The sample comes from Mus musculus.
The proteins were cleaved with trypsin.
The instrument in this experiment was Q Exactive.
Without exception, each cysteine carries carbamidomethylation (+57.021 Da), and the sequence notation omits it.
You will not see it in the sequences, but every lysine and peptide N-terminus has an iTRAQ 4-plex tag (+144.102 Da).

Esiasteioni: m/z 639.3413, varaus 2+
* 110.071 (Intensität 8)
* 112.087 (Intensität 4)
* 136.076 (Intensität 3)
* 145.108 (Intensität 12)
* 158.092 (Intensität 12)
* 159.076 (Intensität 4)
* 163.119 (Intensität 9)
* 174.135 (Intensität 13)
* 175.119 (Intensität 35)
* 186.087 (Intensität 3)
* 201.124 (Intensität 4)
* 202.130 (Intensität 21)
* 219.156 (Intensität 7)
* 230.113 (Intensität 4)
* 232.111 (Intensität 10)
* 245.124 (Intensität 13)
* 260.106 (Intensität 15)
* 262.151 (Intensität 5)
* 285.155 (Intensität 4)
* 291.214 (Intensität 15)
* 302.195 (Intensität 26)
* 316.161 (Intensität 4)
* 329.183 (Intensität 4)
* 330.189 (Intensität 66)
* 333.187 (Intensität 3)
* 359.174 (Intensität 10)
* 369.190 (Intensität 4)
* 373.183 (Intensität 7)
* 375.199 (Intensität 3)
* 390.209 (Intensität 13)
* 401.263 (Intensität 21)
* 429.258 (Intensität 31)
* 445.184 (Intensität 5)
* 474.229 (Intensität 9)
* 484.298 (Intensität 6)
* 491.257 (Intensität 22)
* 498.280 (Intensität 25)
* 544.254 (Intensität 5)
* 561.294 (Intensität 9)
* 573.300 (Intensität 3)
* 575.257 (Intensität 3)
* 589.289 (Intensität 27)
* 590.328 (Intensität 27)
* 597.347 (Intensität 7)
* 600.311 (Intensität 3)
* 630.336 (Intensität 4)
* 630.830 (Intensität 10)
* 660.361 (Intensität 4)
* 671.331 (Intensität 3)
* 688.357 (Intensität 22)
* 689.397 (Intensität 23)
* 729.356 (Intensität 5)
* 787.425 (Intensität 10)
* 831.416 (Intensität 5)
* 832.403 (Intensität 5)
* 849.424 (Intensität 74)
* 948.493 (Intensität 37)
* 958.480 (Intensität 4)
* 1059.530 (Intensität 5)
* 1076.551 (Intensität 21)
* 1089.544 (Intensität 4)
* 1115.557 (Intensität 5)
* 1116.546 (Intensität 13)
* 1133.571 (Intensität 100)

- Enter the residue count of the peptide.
  Its length is 11 residues.

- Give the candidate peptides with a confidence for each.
  GQVCVVTGASR (near certain, 99%)

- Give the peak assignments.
  175.119 is y1 +R | 262.151 is y2 +S | 333.187 is y3 +A | 390.209 is y4 +G | 491.257 is y5 +T | 590.328 is y6 +V | 689.397 is y7 +V | 849.424 is y8 +C | 948.493 is y9 +V | 1076.551 is y10 +Q | 202.130 is b1 +G | 330.189 is b2 +Q | 429.258 is b3 +V | 589.289 is b4 +C | 688.357 is b5 +V | 787.425 is b6 +V | 158.092 is y1-NH3 | 245.124 is y2-NH3 | 316.161 is y3-NH3 | 373.183 is y4-NH3 | 474.229 is y5-NH3 | 573.300 is y6-NH3 | 831.416 is y8-H2O | 832.403 is y8-NH3 | 1059.530 is y10-NH3 | 671.331 is b5-NH3 | 174.135 is a1 | 302.195 is a2 | 401.263 is a3 | 561.294 is a4 | 660.361 is a5 | 630.336 is p-H2O++ | 630.830 is p-NH3++ | 159.076 is int TG | 201.124 is int VT | 230.113 is int TGA | 232.111 is int VC-CO | 260.106 is int VC | 329.183 is int VTGA | 359.174 is int VCV | 112.087 is imm. R-NH3 | 145.108 is intact tag

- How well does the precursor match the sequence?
  From the calculated m/z, 639.3413, an error of +0.1 ppm follows.

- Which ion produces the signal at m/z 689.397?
  m/z 689.397 is assigned as y7, that is, the last 7 residues (VVTGASR), charge 1+.

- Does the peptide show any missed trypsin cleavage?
  Zero.